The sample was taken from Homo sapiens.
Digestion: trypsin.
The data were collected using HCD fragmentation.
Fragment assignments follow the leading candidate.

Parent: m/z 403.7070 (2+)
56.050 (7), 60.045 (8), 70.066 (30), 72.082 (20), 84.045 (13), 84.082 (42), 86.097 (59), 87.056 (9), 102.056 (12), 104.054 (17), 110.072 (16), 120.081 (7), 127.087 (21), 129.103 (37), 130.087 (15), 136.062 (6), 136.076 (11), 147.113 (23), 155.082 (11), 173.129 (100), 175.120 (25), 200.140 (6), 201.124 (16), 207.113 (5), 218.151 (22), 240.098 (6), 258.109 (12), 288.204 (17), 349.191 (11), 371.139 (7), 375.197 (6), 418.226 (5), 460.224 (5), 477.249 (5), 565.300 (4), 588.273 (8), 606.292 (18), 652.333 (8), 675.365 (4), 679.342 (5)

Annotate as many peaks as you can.
147.113 -> y1, 218.151 -> y2, 565.300 -> y5, 652.333 -> y6, 375.197 -> y7(2+), 155.082 -> b2, 460.224 -> b5, 129.103 -> y1-H2O, 130.087 -> y1-NH3, 200.140 -> y2-H2O, 201.124 -> y2-NH3, 127.087 -> a2, 60.045 -> immonium S, 70.066 -> immonium P, 84.045 -> immonium E-H2O, 84.082 -> immonium K-NH3, 102.056 -> immonium E, 120.081 -> immonium F

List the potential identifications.
GPSFAEAK
Confidence in the match: 99%

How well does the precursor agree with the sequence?
The deviation from the calculated m/z of 403.7058 is +3.0 ppm.